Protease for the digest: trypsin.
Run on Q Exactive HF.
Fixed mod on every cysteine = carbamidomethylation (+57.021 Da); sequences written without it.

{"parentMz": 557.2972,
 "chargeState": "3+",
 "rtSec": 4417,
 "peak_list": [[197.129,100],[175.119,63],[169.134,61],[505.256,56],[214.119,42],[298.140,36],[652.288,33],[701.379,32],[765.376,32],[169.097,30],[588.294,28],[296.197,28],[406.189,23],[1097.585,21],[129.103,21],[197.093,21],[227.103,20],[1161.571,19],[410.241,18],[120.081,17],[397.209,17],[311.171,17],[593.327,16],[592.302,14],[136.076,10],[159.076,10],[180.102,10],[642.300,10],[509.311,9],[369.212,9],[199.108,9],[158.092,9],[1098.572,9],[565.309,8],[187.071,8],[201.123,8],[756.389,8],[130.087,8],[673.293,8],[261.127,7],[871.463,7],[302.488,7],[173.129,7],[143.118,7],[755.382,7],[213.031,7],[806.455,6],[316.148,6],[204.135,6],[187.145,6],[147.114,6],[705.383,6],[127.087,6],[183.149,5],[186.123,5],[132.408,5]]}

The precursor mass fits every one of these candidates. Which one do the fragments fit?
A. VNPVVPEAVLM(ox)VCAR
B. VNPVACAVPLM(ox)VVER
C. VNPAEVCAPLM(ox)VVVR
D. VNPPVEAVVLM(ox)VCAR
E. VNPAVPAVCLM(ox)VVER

Answer: A
b and y ion matches: 11 for A, 4 for B, 3 for C, 8 for D and 3 for E.

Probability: 99%
Ion assignments:
y1 175.12
y3 406.19
y4 505.26
y5 652.29
y6 765.38
y10 1161.57
b2 214.12
b3 311.17
b4 410.24
b5 509.31
b8 806.46
y1-NH3 158.09
y5-CH4SO 588.29
y6-CH4SO 701.38
y10-CH4SO 1097.59
b2-NH3 197.09
a2 186.12
internal-PVV 296.20
internal-PEA 298.14
internal-VPEA 397.21
internal-PVVPEA 593.33